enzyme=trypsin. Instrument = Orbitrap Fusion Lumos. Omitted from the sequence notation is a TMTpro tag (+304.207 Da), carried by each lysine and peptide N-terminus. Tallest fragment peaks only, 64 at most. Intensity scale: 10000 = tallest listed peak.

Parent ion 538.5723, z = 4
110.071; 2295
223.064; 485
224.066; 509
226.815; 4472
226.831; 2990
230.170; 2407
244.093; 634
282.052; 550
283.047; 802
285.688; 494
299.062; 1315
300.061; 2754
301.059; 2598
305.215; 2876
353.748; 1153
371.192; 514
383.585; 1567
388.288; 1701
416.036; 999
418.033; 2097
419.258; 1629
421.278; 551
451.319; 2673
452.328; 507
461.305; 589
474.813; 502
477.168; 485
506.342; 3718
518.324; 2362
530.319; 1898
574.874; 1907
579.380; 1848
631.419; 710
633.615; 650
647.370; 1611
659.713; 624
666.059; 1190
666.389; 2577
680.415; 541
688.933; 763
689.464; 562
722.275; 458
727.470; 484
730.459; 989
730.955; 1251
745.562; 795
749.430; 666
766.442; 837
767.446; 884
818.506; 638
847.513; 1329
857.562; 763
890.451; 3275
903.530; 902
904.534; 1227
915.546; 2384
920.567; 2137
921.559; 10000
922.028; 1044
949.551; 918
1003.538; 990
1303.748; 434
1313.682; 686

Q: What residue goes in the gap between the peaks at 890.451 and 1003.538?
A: A gap of 113.087 fits leucine or isoleucine (L/I), residue mass 113.084.

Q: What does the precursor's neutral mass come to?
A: Mass (neutral) 2150.260 Da, computed as (m/z − 1.00728) × 4.

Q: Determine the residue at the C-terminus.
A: Lysine (K)

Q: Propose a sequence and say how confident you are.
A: {"NVEQDIHKQK": "high, 99%"}

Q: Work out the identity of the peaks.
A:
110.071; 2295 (H immonium)
223.064; 485 (?)
224.066; 509 (?)
226.815; 4472 (?)
226.831; 2990 (?)
230.170; 2407 (?)
244.093; 634 (?)
282.052; 550 (?)
283.047; 802 (?)
285.688; 494 (?)
299.062; 1315 (?)
300.061; 2754 (?)
301.059; 2598 (?)
305.215; 2876 (intact tag)
353.748; 1153 (?)
371.192; 514 (?)
383.585; 1567 (y4+++)
388.288; 1701 (?)
416.036; 999 (?)
418.033; 2097 (?)
419.258; 1629 (b1)
421.278; 551 (y5+++)
451.319; 2673 (y1)
452.328; 507 (?)
461.305; 589 (?)
474.813; 502 (?)
477.168; 485 (?)
506.342; 3718 (y3++)
518.324; 2362 (b2)
530.319; 1898 (?)
574.874; 1907 (y4++)
579.380; 1848 (y2)
631.419; 710 (y5++)
633.615; 650 (?)
647.370; 1611 (b3)
659.713; 624 (?)
666.059; 1190 (?)
666.389; 2577 (?)
680.415; 541 (y6-NH3++)
688.933; 763 (y6++)
689.464; 562 (?)
722.275; 458 (?)
727.470; 484 (?)
730.459; 989 (?)
730.955; 1251 (?)
745.562; 795 (?)
749.430; 666 (?)
766.442; 837 (?)
767.446; 884 (?)
818.506; 638 (?)
847.513; 1329 (?)
857.562; 763 (?)
890.451; 3275 (b5)
903.530; 902 (?)
904.534; 1227 (?)
915.546; 2384 (?)
920.567; 2137 (?)
921.559; 10000 (?)
922.028; 1044 (?)
949.551; 918 (?)
1003.538; 990 (b6)
1303.748; 434 (?)
1313.682; 686 (?)